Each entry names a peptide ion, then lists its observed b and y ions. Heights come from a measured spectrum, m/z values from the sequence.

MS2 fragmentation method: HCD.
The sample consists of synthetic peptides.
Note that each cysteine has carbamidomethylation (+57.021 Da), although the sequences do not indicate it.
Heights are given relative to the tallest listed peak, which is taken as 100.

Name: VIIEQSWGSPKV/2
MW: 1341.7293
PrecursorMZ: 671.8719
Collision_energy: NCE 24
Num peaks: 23
213.160 67 b2+
246.181 3 y2+
326.244 14 b3+
343.234 27 y3+
430.266 16 y4+
444.732 2 y8++
455.286 9 b4+
487.287 15 y5+
509.254 2 y9++
565.796 39 y10++
583.345 6 b5+
613.332 2 b11++
622.338 7 y11++
670.377 4 b6+
673.367 11 y6+
760.399 22 y7+
856.456 3 b7+
888.457 28 y8+
913.478 4 b8+
1000.510 9 b9+
1017.500 56 y9+
1130.584 100 y10+
1243.668 4 y11+

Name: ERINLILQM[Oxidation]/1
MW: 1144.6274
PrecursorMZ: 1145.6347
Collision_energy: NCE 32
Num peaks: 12
166.053 4 y1+
286.151 20 b2+
294.112 8 y2+
399.235 8 b3+
407.196 10 y3+
513.278 14 b4+
520.280 6 y4+
626.362 14 b5+
739.446 22 b6+
852.530 27 b7+
980.589 100 b8+
1016.592 14 y8+

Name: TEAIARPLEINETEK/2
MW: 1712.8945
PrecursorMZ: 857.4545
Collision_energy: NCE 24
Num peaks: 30
147.113 73 y1+
231.098 26 b2+
276.155 51 y2+
302.135 42 b3+
377.203 71 y3+
415.219 9 b4+
506.246 23 y4+
604.835 14 b11++
620.289 36 y5+
642.357 51 b6+
650.349 10 y11++
669.357 13 b12++
706.891 6 y12++
719.880 16 b13++
733.373 31 y6+
742.409 100 y13++
784.402 10 b14++
806.931 5 y14++
852.494 16 b8+
862.415 16 y7+
981.536 59 b9+
1072.552 42 y9+
1094.620 48 b10+
1208.663 22 b11+
1228.653 8 y10+
1299.690 9 y11+
1337.706 54 b12+
1438.754 24 b13+
1483.812 4 y13+
1567.796 43 b14+

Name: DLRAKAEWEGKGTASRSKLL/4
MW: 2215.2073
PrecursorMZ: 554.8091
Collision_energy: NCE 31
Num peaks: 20
132.102 75 y1+
245.186 17 y2+
328.198 8 b6++
392.719 17 b7++
466.780 17 y9++
478.268 25 y13+++
485.759 25 b8++
559.338 67 y11++
584.352 17 b5+
623.859 25 y12++
642.838 33 b11++
655.389 8 b6+
658.017 100 b18+++
663.373 8 y18+++
695.711 67 b19+++
716.899 25 y13++
774.483 8 y7+
781.420 8 y14++
784.431 33 b7+
932.552 17 y9+

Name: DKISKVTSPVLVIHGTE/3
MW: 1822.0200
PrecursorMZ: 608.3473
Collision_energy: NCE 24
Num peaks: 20
148.060 25 y1+
244.129 38 b2+
357.213 25 b3+
430.248 12 b8++
443.188 25 y4+
478.774 25 b9++
482.777 100 y9++
526.293 12 y10++
528.308 62 b10++
556.273 38 y5+
584.850 38 b11++
634.385 12 b12++
655.341 50 y6+
733.914 38 y14++
759.456 12 b14++
768.425 88 y7+
790.456 75 y15++
859.488 38 b8+
867.493 12 y8+
964.546 25 y9+

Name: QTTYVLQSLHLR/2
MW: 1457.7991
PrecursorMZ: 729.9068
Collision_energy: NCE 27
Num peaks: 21
175.119 16 y1+
230.114 22 b2+
288.203 53 y2+
331.161 4 b3+
425.262 22 y3+
433.764 2 y7++
483.298 4 y8++
494.225 6 b4+
538.346 12 y4+
564.830 6 y9++
593.293 6 b5+
615.354 14 y10++
625.378 37 y5+
665.878 8 y11++
706.377 4 b6+
753.437 59 y6+
866.521 100 y7+
965.589 43 y8+
1128.652 27 y9+
1229.700 35 y10+
1330.748 4 y11+

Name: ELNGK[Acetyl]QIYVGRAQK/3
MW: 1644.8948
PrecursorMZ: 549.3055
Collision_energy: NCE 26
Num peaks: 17
147.113 5 y1+
243.134 7 b2+
280.169 7 y5++
329.703 8 y6++
411.235 21 y7++
467.777 17 y8++
531.806 41 y9++
559.331 12 y5+
616.859 19 y10++
645.370 80 y11++
650.854 1 b11++
658.399 11 y6+
702.391 100 y12++
758.933 2 y13++
821.463 13 y7+
934.547 4 y8+
1062.605 3 y9+

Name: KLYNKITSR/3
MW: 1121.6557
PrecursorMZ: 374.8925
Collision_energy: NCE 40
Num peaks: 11
175.119 13 y1+
242.186 4 b2+
262.151 58 y2+
302.692 4 y5++
363.199 80 y3+
405.250 4 b3+
441.246 5 y7++
476.283 100 y4+
604.378 29 y5+
718.421 33 y6+
881.484 11 y7+

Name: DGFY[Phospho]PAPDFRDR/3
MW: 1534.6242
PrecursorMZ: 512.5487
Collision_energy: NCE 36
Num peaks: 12
173.056 3 b2+
175.119 28 y1+
290.146 4 y2+
297.161 74 y4++
320.124 7 b3+
403.201 57 y6++
438.720 25 y7++
487.246 100 y8++
593.315 7 y4+
608.761 16 y9++
805.395 8 y6+
876.432 4 y7+

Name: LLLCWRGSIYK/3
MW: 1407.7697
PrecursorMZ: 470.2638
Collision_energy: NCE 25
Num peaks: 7
147.113 3 y1+
227.175 10 b2+
310.176 3 y2+
455.251 2 y7++
535.266 11 y8++
591.808 100 y9++
648.350 32 y10++

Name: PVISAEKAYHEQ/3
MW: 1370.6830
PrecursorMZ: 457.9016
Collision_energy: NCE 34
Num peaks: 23
147.076 28 y1+
197.128 100 b2+
276.119 6 y2+
310.213 16 b3+
388.190 6 y6++
397.245 8 b4+
398.732 3 b8++
413.178 35 y3+
452.712 2 y7++
468.282 6 b5+
480.263 2 b9++
488.230 6 y8++
531.746 25 y9++
548.793 5 b10++
576.241 17 y4+
588.288 17 y10++
597.324 4 b6+
637.822 4 y11++
647.278 24 y5+
775.373 17 y6+
904.416 8 y7+
975.453 11 y8+
1062.485 26 y9+

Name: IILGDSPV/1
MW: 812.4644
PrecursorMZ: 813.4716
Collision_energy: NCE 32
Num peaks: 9
215.139 100 y2+
227.175 55 b2+
302.171 26 y3+
340.259 8 b3+
397.281 3 b4+
474.219 2 y5+
512.308 7 b5+
587.304 21 y6+
599.340 9 b6+